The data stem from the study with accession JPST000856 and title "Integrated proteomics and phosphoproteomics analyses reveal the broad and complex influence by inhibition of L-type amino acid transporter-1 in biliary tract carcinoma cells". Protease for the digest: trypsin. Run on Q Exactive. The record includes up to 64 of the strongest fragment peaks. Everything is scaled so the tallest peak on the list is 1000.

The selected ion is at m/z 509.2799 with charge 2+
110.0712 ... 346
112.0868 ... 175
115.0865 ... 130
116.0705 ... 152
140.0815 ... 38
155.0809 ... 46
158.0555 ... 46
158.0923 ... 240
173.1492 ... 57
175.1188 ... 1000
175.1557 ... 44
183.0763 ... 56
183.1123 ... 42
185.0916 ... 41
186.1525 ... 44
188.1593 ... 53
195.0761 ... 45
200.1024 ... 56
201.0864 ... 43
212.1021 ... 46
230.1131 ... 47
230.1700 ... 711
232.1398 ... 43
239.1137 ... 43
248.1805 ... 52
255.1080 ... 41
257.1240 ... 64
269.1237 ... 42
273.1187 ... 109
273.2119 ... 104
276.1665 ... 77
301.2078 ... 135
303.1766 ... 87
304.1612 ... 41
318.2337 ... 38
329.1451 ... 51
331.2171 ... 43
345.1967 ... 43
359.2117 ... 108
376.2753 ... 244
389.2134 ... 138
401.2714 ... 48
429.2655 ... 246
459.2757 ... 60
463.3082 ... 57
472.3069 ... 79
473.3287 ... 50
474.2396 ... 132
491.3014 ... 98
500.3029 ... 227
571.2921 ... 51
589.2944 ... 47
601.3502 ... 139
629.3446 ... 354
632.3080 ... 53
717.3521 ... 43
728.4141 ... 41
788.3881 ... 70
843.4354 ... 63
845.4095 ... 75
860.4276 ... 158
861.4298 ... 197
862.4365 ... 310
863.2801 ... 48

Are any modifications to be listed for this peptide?
Yes, the peptide is modified: a TMT 6/10/11-plex tag on the N-terminus.

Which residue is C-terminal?
R (arginine).

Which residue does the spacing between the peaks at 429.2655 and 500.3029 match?
The gap comes to 71.0374. The residue that fits is alanine (A), residue mass 71.0371.

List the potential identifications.
[TMT6plex]-AQAEVDR 0.99

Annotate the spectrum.
* 112.0868 = immonium R-NH3
* 158.0923 = y1-NH3
* 175.1188 = y1
* 230.1700 = tag ion
* 273.1187 = y2-NH3
* 273.2119 = a1
* 301.2078 = b1
* 329.1451 = internal-QAE
* 389.2134 = y3
* 401.2714 = a2
* 429.2655 = b2
* 472.3069 = a3
* 500.3029 = b3
* 589.2944 = y5
* 601.3502 = a4
* 629.3446 = b4
* 717.3521 = y6
* 728.4141 = b5
* 843.4354 = b6

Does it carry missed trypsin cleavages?
Zero.

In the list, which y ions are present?
y1, y3, y5 and y6.

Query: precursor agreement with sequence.
Theoretical m/z 509.2800; mass error -0.1 ppm.

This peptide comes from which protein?
ERC protein 2 (ERC2, O15083), residues 722 to 728; the same sequence is also encoded elsewhere (other genes: 1).